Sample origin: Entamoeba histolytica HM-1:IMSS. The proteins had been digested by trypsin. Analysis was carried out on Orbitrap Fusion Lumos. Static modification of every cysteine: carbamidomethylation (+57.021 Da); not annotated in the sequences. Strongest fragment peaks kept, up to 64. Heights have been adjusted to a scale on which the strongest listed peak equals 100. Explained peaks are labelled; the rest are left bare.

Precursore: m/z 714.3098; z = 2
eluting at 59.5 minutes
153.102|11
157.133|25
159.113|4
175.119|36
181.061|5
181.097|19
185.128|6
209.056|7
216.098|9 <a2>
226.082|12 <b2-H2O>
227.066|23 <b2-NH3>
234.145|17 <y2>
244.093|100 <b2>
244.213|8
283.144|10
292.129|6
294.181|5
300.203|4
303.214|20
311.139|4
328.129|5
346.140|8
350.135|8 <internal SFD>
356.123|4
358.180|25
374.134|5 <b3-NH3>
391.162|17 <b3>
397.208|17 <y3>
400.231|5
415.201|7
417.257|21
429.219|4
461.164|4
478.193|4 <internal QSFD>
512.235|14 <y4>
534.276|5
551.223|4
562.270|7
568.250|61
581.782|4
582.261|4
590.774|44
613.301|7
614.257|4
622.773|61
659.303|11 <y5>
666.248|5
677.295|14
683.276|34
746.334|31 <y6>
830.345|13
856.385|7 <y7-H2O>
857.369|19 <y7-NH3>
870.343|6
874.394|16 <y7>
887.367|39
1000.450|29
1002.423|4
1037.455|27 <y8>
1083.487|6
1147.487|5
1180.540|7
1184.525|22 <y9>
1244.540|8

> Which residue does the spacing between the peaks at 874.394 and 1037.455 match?
The gap equals 163.061 and corresponds to tyrosine (Y), which has a residue mass of 163.063.

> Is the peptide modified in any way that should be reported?
No, there is none to report.

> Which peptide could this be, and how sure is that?
DQFYQSFDYSK (almost certain, 99%)

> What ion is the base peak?
The signal at m/z 244.093 corresponds to b2, namely the first 2 residues (DQ), charge 1+.